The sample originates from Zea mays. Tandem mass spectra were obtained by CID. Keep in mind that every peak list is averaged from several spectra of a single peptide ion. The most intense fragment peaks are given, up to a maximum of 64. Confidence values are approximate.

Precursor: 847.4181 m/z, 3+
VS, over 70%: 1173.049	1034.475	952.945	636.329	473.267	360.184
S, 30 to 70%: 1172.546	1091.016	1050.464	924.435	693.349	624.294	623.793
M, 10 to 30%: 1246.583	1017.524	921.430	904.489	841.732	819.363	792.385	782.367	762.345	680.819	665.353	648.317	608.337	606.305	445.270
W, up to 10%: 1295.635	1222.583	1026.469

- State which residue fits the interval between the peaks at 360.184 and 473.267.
  For a gap of 113.083, the match is leucine or isoleucine (L/I), with residue mass 113.084.

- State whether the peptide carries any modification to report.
  The answer is no.

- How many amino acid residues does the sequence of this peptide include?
  It contains 20 residues.

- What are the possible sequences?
  PVYIYGPLNYNPVEEWFFHR
Reliability: 0.99

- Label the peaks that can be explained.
  b3+ 360.184, a4+ 445.270, b4+ 473.267, y4+ 606.305, a5+ 608.337, y9++ 623.793, y9++ isotope 624.294, b5+ 636.329, a6+ 665.353, y10++ 680.819, b6+ 693.349, y11++ 762.345, y5+ 792.385, y12++ 819.363, p-NH3+++ 841.732, y6+ 921.430, y14++ 924.435, y15++ 952.945, b9+ 1017.524, y16++ 1034.475, y7+ 1050.464, y17++ 1091.016, y18++ 1172.546, y18++ isotope 1173.049, y9+ 1246.583

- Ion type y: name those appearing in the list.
  y4, y5, y6, y7, y9, y10, y11, y12, y14, y15, y16, y17 and y18.